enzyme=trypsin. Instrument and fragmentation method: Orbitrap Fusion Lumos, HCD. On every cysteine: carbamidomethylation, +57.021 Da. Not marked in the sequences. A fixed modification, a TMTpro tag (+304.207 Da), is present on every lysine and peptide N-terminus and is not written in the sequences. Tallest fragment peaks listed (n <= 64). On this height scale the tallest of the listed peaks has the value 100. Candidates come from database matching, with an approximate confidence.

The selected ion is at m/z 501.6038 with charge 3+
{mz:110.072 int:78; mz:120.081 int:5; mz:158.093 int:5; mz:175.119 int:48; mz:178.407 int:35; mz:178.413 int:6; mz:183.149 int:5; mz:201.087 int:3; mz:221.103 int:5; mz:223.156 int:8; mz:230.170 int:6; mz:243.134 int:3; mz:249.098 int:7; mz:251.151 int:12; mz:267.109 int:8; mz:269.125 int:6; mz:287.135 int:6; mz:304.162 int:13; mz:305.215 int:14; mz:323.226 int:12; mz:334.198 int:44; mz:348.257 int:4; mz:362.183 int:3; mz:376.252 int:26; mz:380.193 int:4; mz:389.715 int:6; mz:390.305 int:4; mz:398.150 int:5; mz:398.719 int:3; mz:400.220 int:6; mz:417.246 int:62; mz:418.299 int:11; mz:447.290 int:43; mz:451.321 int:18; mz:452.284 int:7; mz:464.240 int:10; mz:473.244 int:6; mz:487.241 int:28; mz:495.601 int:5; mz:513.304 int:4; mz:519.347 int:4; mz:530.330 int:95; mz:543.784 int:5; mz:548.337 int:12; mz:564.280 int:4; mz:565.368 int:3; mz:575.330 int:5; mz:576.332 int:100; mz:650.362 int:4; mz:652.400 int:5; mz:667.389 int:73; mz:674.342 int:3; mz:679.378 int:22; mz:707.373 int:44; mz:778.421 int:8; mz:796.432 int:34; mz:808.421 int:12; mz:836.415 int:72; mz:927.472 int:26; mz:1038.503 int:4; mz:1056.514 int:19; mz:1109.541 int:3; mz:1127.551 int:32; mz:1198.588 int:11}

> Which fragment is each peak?
576.332	b3
530.330	y4
110.072	immonium H
667.389	y5
836.415	b5
417.246	y3
175.119	y1
707.373	b4
334.198	y5^2
447.290	b2
796.432	y6
1127.551	y9
487.241	b6^2
927.472	y7
376.252	b1
679.378	a4
1056.514	y8
305.215	tag ion
304.162	y2
808.421	a5
548.337	a3
251.151	int(HL)
464.240	y7^2
778.421	y6-H2O
267.109	int(EH)
223.156	int(HL-CO)
249.098	int(EH-H2O)
389.715	y6-H2O^2
287.135	y2-NH3
400.220	y3-NH3
543.784	b7^2
495.601	prec-H2O^3
158.093	y1-NH3
398.150	int(MEH)
380.193	int(EHL)
1038.503	y8-H2O
650.362	y5-NH3
513.304	y4-NH3
348.257	a1
564.280	y9^2
398.719	y6^2
243.134	int(LE)
201.087	int(AE)
362.183	int(EHL-H2O)
1109.541	y9-H2O

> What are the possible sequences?
AAEMEHLLER - 99%

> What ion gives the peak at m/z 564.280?
m/z 564.280 is due to y9^2, that is, the last 9 residues (AEMEHLLER), charge 2+.

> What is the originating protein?
E3 ubiquitin-protein ligase synoviolin (SYVN1, Q86TM6), residues 71 to 80.

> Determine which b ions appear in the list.
b1, b2, b3, b4, b5, b6 and b7.